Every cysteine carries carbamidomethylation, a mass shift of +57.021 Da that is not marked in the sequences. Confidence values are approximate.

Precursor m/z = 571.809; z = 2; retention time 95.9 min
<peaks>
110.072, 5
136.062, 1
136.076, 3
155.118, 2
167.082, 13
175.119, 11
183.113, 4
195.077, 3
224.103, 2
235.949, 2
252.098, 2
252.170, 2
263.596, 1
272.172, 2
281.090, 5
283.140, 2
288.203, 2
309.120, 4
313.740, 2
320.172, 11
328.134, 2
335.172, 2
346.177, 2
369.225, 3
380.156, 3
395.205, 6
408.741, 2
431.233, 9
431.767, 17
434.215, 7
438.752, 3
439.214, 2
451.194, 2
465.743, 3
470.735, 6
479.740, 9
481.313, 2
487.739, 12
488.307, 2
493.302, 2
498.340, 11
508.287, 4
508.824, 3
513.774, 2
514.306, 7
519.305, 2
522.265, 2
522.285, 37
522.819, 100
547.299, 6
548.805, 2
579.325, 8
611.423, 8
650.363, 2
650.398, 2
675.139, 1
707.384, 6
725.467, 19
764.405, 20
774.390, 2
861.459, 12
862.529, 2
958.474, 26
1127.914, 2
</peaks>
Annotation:
* 175.12 = y1 +R
* 288.20 = y2 +I
* 498.34 = y4 +PL
* 611.42 = y5 +L
* 725.47 = y6 +N
* 862.53 = y7 +H
* 431.77 = y7²⁺
* 488.31 = y8²⁺ +I
* 281.09 = b2 +S[+79.9663]I
* 481.31 = y4-NH3
* 183.11 = b2-H3PO4
* 320.17 = b3-H3PO4
* 434.22 = b4-H3PO4
* 547.30 = b5-H3PO4
* 522.82 = prec-H3PO4²⁺
* 110.07 = H immonium
Peptide call: S[+79.9663]IHNLPLIR, confident
Mods: phosphorylation on S1 | Formula: C48H84N15O15P | Intensity explained: 46% | Backbone bonds with an ion: 7 of 8 | Taxon: Mus musculus | Measured neutral mass: 1141.603 Da | Residues the ladder does not order: P6-L7

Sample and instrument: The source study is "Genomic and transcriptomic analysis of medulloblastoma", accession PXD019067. The sample was prepared from Mus musculus. Sample conditions: material: cerebellar neural progenitor cells (primary culture); extract: phosphopeptides. For digestion, trypsin was used. Instrument = LTQ Orbitrap Elite.